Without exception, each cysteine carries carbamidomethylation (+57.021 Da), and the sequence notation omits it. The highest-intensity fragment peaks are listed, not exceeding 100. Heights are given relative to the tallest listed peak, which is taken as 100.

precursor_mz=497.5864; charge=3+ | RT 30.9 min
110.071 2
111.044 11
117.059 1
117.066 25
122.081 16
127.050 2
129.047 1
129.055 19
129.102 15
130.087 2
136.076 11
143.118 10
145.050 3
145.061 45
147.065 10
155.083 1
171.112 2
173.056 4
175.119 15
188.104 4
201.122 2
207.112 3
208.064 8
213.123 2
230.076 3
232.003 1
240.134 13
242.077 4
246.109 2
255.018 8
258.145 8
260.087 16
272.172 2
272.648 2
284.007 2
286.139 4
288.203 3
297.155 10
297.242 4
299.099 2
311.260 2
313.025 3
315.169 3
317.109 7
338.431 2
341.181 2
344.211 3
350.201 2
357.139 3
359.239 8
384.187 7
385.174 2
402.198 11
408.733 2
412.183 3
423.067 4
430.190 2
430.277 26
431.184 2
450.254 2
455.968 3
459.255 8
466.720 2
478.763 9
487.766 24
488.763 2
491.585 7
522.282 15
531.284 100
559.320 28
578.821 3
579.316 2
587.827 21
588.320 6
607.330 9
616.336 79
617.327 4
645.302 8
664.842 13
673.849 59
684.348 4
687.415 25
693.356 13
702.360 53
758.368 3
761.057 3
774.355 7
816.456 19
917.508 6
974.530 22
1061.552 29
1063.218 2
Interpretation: SGDGLSGTQ(deam)KEAALR (99%)
Intensity explained: 78% | Bonds covered: 14 of 14 | From protein: APOBEC1 complementation factor (A1CF, Q9NQ94) | Location: 7-21 | Taxon: Homo sapiens | Observed mass: 1489.737 Da | Order not shown by the fragments: none
Labelled peaks:
y1	175.12
y2	288.20
y3	359.24
y4	430.28
y5	559.32
y6	687.42
y6^2	344.21
y7	816.46
y7^2	408.73
y8	917.51
y8^2	459.26
y9	974.53
y9^2	487.77
y10	1061.55
y10^2	531.28
y11^2	587.83
y12^2	616.34
y13^2	673.85
y14^2	702.36
b2	145.06
b3	260.09
b4	317.11
b5	430.19
b10^2	466.72
y8-H2O^2	450.25
y9-H2O^2	478.76
y10-H2O^2	522.28
y11-H2O^2	578.82
y11-NH3^2	579.32
y12-H2O^2	607.33
y13-H2O^2	664.84
y14-H2O^2	693.36
b2-H2O	127.05
b3-H2O	242.08
b4-H2O	299.10
b5-H2O	412.18
a2	117.07
a5	402.20
parent-H2O^3	491.59
int. GL-CO	143.12
int. GL	171.11
int. GD	173.06
int. LS	201.12
int. GDG	230.08
int. SGT	246.11
int. Q(deam)K	258.15
int. DGL	286.14
int. GLSG	315.17

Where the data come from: The sample analysed here came from Homo sapiens. Protease: trypsin. Peptides were fragmented with HCD.